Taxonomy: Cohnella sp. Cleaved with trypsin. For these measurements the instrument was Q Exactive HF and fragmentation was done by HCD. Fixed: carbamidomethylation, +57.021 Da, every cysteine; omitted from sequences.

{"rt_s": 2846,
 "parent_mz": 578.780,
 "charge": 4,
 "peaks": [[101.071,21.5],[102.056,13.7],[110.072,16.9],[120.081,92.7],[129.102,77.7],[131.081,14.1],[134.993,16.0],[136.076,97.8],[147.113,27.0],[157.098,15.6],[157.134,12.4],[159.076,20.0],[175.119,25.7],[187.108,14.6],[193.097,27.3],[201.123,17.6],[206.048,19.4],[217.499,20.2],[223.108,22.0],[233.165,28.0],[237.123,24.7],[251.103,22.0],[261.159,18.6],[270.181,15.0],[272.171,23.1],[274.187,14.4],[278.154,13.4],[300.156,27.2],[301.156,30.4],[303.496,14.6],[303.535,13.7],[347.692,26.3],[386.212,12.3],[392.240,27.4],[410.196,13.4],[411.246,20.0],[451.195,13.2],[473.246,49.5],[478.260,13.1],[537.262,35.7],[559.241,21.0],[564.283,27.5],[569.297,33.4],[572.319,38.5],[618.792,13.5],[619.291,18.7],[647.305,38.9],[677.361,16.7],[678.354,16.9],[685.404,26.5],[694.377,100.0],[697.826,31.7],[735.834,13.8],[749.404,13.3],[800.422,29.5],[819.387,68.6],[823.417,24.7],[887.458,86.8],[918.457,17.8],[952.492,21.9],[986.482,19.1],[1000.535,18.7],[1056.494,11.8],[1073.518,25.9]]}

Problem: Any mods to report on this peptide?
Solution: None to report.

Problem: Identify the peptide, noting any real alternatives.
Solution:
- FLKGEEDVTGYSYEPWHVR (99%)

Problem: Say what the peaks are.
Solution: {"y5": 694.377, "imm Y": 136.076, "imm F": 120.081, "b7": 819.387, "y10²⁺": 647.305, "y8²⁺": 537.262, "y11²⁺": 697.826, "a2": 233.165, "y5²⁺": 347.692, "y8": 1073.518, "y1": 175.119, "y6": 823.417, "internal YS-CO": 223.108, "internal YS": 251.103, "internal TG": 159.076, "y3": 411.246, "y7": 986.482, "y9²⁺ isotope": 619.291, "b2": 261.159, "b8": 918.457, "internal VT": 201.123, "imm H": 110.072, "y2": 274.187, "internal TG-CO": 131.081, "imm E": 102.056, "y9²⁺": 618.792, "b7²⁺": 410.196, "y8-NH3": 1056.494}

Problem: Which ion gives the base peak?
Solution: You are looking at y5 at m/z 694.377, which corresponds to the last 5 residues (PWHVR), charge 1+.

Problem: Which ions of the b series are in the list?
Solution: b2, b7 and b8.

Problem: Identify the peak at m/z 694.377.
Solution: Ion y5 is the peak at m/z 694.377: the last 5 residues (PWHVR), charge 1+.

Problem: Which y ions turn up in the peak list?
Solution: y1, y2, y3, y5, y6, y7, y8, y9, y10 and y11.